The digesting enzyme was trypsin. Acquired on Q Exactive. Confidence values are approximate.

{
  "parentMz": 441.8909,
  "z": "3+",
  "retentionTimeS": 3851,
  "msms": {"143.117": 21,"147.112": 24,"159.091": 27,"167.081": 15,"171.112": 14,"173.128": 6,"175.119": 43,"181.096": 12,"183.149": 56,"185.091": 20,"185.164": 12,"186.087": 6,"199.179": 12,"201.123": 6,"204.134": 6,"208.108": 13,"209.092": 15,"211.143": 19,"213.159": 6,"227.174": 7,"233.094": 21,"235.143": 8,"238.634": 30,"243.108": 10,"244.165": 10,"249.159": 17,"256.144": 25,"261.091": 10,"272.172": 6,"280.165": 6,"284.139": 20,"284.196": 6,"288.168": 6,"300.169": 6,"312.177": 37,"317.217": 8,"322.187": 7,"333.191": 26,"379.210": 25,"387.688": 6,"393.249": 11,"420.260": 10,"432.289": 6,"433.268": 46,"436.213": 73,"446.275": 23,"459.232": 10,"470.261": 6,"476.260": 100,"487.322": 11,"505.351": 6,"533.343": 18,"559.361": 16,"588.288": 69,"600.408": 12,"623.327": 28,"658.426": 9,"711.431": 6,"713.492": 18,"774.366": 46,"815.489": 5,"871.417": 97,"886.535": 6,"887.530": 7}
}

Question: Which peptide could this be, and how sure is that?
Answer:
* GGQPLPWFEHR | 99%

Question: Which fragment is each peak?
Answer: immonium W at 159.091, y1 at 175.119, b3 at 243.108, y2 at 312.177, y5^2 at 387.688, y6^2 at 436.213, y4 at 588.288, y5 at 774.366, y6 at 871.417

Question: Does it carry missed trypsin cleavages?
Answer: No, none.

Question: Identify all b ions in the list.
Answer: b3.

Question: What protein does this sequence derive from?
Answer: Gametogenetin-binding protein 2 (GGNBP2, Q9H3C7), residues 591 to 601.

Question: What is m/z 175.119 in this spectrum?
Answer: m/z 175.119: y1, the last residue (R), charge 1+.